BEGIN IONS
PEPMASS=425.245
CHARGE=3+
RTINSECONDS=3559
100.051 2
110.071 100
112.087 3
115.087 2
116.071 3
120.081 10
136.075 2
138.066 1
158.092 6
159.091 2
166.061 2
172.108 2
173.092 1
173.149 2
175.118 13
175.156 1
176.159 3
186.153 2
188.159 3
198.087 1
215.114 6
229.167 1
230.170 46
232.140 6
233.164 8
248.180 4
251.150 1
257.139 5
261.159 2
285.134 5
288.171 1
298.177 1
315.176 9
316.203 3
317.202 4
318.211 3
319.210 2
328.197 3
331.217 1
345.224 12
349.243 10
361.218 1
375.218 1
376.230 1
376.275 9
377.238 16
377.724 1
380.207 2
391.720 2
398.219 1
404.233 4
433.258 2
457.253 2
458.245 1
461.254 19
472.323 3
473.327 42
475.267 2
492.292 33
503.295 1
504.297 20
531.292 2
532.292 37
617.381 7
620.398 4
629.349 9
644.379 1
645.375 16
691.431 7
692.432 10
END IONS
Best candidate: (tmt)-SSGALHFLGR
How sure: 0.99
Other possibilities: none found
Chemical formula: C54[13C]4H93N16[15N]O15
Intensity explained: 71%
Observed mass: 1272.713 Da
Order not fixed by the main ion series: none
Ion assignments: Imm-H 110.071 | tag ion 230.170 | b4 532.292 | y4 492.292 | a4 504.297 | b3 461.254 | b5 645.375 | y1 175.118 | y3 345.224 | Imm-F 120.081 | y5(2+) 315.176 | y5 629.349 | int FL-CO 233.164 | a5 617.381 | y2-NH3 215.114 | y1-NH3 158.092 | y2 232.140 | int HF 285.134 | int HF-CO 257.139 | b1 317.202 | b2 404.233 | Imm-R-NH3 112.087 | y3-NH3 328.197 | int FL 261.159 | a3 433.258 | b6(2+) 391.720 | y4-NH3 475.267 | int LH 251.150 | int LHF 398.219

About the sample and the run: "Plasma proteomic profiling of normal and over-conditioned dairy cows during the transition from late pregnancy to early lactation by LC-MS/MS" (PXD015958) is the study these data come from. Species sampled: Bos taurus. Sample details: strain: Holstein; material: blood plasma. Peptides were produced with trypsin as the protease. MS/MS acquired on Q Exactive Plus.